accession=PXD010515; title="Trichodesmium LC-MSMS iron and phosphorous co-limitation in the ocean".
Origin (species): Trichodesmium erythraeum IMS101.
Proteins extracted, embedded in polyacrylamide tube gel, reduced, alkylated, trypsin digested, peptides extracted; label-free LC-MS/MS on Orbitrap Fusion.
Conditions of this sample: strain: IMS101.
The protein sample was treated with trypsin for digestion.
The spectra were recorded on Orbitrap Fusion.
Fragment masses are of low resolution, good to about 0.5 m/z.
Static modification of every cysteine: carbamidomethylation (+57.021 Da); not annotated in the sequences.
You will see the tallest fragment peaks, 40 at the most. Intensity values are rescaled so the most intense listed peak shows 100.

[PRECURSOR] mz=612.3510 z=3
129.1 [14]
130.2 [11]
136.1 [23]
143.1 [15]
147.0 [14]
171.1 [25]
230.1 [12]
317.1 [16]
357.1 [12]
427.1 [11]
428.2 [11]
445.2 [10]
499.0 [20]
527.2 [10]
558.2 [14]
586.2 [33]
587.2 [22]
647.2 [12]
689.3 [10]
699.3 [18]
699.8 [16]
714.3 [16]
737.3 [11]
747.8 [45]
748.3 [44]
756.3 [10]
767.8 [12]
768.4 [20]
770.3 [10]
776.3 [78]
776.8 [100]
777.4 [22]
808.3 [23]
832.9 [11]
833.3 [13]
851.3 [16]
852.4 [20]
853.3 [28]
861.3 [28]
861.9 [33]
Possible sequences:
1. LGLGPTNEERPILQGLK: very strong
Modifications: none; Theoretical neutral mass: 1834.0312 Da; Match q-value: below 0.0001; Protein: DUF2854 domain-containing protein (Tery_3542, Q10YP5)
Ion assignments:
129.1 [14] [?]
130.2 [11] [?]
136.1 [23] [?]
143.1 [15] [a2+]
147.0 [14] [y1+]
171.1 [25] [b2+]
230.1 [12] [?]
317.1 [16] [y3+]
357.1 [12] [?]
427.1 [11] [?]
428.2 [11] [y4-NH3+]
445.2 [10] [y4+]
499.0 [20] [?]
527.2 [10] [y9++]
558.2 [14] [y5+]
586.2 [33] [?]
587.2 [22] [?]
647.2 [12] [?]
689.3 [10] [?]
699.3 [18] [y12++]
699.8 [16] [?]
714.3 [16] [?]
737.3 [11] [?]
747.8 [45] [y13++]
748.3 [44] [?]
756.3 [10] [?]
767.8 [12] [?]
768.4 [20] [y7+]
770.3 [10] [?]
776.3 [78] [?]
776.8 [100] [y14++]
777.4 [22] [?]
808.3 [23] [?]
832.9 [11] [y15++]
833.3 [13] [?]
851.3 [16] [?]
852.4 [20] [?]
853.3 [28] [?]
861.3 [28] [?]
861.9 [33] [y16++]